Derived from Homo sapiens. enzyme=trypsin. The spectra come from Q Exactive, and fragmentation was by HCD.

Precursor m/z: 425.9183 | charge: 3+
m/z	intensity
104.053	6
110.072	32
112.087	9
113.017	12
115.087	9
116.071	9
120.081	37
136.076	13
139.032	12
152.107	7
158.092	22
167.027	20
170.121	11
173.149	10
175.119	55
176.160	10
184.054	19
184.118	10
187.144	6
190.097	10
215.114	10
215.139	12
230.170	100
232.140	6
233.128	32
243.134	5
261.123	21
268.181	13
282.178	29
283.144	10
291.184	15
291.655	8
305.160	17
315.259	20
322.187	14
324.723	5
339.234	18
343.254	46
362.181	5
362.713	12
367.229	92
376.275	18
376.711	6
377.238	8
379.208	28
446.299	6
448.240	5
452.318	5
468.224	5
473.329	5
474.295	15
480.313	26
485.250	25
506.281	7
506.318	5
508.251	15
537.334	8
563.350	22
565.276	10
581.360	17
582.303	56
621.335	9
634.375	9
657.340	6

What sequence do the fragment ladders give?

For precursor m/z 425.9183 and charge 3+: neutral mass 1274.733 Da.

Stepping through the y ions from the C-terminus, beginning from water plus a proton (19.018):
y1 175.119: +156.101 = R
y2 322.187: +147.068 = F
y3 485.250: +163.063 = Y
y4 582.303: +97.053 = P
The whole peptide (MH+) lies 693.44 above the last y ion, matching an open gap

Reading the b ions from the N-terminus, with a proton (1.007) as the start:
b1 367.229: +366.222 = H with the terminal +229.16
b2 480.313: +113.084 = L/I
b3 581.360: +101.047 = T

From b 581.360, y 582.303 and the neutral mass: 113.08 = L/I

The peptide assignment is [TMT6plex]-HLTIPYFR, for which the calculated mass is 1274.734 Da. Note that the steps do not separate L from I.

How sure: 99%
Fragment ions: 110.072 (imm H), 112.087 (imm R-NH3), 120.081 (imm F), 136.076 (imm Y), 158.092 (y(1)-NH3), 175.119 (y(1)), 184.118 (b(1)^2+), 187.144 (int LT-CO), 215.139 (int LT), 230.170 (tag ion), 233.128 (int PY-CO), 261.123 (int PY), 282.178 (b(3)-H2O^2+), 283.144 (y(4)-NH3^2+), 291.184 (b(3)^2+), 291.655 (y(4)^2+), 305.160 (y(2)-NH3), 322.187 (y(2)), 339.234 (a(1)), 367.229 (b(1)), 452.318 (a(2)), 468.224 (y(3)-NH3), 480.313 (b(2)), 485.250 (y(3)), 563.350 (b(3)-H2O), 565.276 (y(4)-NH3), 581.360 (b(3)), 582.303 (y(4))